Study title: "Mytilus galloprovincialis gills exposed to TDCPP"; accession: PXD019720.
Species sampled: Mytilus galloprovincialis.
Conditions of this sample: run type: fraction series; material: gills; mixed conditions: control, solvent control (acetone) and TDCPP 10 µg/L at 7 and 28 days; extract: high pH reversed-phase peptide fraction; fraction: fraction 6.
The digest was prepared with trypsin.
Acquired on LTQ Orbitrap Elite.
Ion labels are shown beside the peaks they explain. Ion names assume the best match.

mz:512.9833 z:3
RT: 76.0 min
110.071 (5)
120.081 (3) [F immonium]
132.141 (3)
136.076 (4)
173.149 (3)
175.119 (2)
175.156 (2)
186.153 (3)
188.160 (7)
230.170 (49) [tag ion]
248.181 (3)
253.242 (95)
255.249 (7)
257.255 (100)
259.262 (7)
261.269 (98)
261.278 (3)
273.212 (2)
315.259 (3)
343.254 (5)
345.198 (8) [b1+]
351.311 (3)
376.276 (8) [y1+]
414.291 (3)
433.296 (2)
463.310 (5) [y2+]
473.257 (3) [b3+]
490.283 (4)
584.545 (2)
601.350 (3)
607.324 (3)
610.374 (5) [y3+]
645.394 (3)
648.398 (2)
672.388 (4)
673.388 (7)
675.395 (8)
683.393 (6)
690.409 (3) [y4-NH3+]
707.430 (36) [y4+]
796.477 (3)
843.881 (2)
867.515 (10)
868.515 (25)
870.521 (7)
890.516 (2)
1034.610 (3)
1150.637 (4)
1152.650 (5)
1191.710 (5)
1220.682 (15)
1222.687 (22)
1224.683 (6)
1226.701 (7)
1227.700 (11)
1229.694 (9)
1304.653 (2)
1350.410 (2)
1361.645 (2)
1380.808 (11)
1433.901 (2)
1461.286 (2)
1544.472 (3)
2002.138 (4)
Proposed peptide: (tmt)-DAGK(tmt)PFSK(tmt) (probable, 90%)
PTMs: a TMT 6/10/11-plex tag on the N-terminus, a TMT 6/10/11-plex tag on K4 and a TMT 6/10/11-plex tag on K8
Precursor error: +0.0 ppm
Intensity explained: 17%